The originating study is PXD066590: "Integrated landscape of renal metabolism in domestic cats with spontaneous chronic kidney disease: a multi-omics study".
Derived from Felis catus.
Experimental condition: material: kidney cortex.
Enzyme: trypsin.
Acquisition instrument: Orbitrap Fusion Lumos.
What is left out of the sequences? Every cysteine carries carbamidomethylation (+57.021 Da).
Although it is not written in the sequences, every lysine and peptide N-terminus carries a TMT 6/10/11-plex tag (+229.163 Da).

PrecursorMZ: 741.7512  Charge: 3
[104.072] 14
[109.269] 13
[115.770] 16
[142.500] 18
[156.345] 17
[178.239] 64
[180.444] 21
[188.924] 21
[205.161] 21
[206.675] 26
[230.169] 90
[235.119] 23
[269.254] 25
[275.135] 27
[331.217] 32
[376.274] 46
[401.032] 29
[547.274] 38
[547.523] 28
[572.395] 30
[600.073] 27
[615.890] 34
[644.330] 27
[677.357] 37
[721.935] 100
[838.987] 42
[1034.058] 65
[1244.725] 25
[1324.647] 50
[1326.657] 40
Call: DMAPHPDTEKAPVK
Est. probability: 0.90
Molecular formula: C90[13C]12H166N21[15N]3O28S
Calculated mass: 2222.2338 Da
Mass error: -0.9 ppm
Protein's organism: Felis catus
Residues whose order the peaks leave open: D1-A3, P6-D7, T8-A11, P12-V13
Identified fragments: y9²⁺ at 721.94; tag ion at 230.17; y1 at 376.27; y11²⁺ at 838.99; b3 at 547.27; y7²⁺ at 615.89; y3 at 572.40; b4 at 644.33